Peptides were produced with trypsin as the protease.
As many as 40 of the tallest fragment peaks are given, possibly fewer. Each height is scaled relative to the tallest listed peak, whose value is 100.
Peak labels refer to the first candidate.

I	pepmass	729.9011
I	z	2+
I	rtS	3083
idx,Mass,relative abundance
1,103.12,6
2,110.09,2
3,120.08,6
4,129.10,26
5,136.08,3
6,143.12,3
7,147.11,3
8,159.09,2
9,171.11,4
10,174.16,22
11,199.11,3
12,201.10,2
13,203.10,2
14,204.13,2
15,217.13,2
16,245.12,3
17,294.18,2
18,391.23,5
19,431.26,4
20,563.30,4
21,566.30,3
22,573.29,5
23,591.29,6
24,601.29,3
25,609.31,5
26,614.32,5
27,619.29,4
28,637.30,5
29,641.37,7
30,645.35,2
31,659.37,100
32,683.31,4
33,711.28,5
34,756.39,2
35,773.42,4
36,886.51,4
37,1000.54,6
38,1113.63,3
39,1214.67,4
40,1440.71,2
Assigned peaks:
- 147.11: y1
- 204.13: y2
- 431.26: y5
- 645.35: y7
- 773.42: y8
- 886.51: y9
- 1000.54: y10
- 1113.63: y11
- 1214.67: y12
- 129.10: y1-H2O
- 756.39: y8-NH3
- 217.13: a2
- 120.08: imm. F
Putative peptide: FPTLNIQVDGGLGK
Match confidence: 0.90
Modified residues: none; Chemical formula: C66H107N17O20; Matched intensity: 24%; Backbone bonds with an ion: 9 of 13; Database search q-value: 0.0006; Neutral mass: 1457.788 Da; Order not shown by the fragments: F1-P2, V8-D9, G10-L12